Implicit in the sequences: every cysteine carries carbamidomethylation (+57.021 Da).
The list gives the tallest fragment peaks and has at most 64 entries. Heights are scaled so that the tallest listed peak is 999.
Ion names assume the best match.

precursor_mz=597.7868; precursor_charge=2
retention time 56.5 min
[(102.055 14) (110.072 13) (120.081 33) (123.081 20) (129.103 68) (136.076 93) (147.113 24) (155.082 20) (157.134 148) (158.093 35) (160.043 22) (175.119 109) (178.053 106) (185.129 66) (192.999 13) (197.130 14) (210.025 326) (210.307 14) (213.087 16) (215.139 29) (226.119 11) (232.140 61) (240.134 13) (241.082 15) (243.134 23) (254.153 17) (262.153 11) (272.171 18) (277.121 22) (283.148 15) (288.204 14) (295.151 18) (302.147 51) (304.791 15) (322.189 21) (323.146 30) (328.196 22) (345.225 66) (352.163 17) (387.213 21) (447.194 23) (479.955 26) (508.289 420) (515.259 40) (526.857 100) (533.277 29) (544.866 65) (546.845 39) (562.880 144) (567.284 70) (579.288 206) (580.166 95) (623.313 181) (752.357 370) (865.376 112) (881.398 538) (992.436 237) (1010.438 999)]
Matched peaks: 175.119 [y(1) +R], 232.140 [y(2) +G], 345.225 [y(3) +L], 508.289 [y(4) +Y], 623.313 [y(5) +D], 752.357 [y(6) +E], 881.398 [y(7) +E], 1010.438 [y(8) +E], 185.129 [b(2) +AL], 158.093 [y(1)-NH3], 328.196 [y(3)-NH3], 992.436 [y(8)-H2O], 157.134 [a(2)], 215.139 [internal LE-CO], 243.134 [internal LE], 102.055 [imm E], 136.076 [imm Y]
Proposed peptide: ALEEEDYLGR
Chance of being right: 99%
Competing matches: none in contention
Modifications: none
Chemical formula: C51H79N13O20
Precursor mass error: +2.2 ppm
Share of listed intensity explained: 64%
Bond coverage: 8 of 9
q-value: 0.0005
Source protein: Uncharacterized protein (CHLRE_11g474900v5, A0A2K3D8A3)

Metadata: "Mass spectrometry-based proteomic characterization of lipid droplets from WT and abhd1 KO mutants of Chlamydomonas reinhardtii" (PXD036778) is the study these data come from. In terms of species, the sample is from Chlamydomonas reinhardtii. Lipid droplets were isolated from nitrogen-starved Chlamydomonas reinhardtii wild type and two abhd1 insertional knockout mutants. Label-free proteomics compares the LD protein composition between the mutants and wild type, with three replicates each. Peptides were generated by digestion with trypsin. The instrument used was Q Exactive HF.